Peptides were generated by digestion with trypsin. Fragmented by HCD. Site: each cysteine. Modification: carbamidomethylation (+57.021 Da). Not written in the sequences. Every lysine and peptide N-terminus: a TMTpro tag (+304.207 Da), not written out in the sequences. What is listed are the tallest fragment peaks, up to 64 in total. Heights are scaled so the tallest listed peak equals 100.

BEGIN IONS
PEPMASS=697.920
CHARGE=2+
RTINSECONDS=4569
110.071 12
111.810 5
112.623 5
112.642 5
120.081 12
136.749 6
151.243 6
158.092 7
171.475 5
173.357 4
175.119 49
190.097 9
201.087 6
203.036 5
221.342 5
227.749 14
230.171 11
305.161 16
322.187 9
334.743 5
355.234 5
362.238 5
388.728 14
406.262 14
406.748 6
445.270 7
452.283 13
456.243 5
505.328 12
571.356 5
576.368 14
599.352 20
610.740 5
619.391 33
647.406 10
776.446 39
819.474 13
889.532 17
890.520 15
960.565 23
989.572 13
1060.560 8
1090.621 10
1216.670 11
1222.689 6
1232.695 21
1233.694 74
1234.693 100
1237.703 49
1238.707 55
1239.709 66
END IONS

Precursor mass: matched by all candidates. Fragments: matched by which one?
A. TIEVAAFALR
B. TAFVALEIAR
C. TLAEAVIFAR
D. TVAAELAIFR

D fits best. Count the b and y ions that match: 4 for A, 3 for B, 4 for C and 13 for D.

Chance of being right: 0.99
Matched peaks: imm F (120.081); y1-NH3 (158.092); y1 (175.119); y2-NH3 (305.161); y2 (322.187); b1 (406.262); b2 (505.328); b3 (576.368); y5 (619.391); b4 (647.406); b5 (776.446); y7 (819.474); b6 (889.532); y8 (890.520); b7 (960.565); y9 (989.572)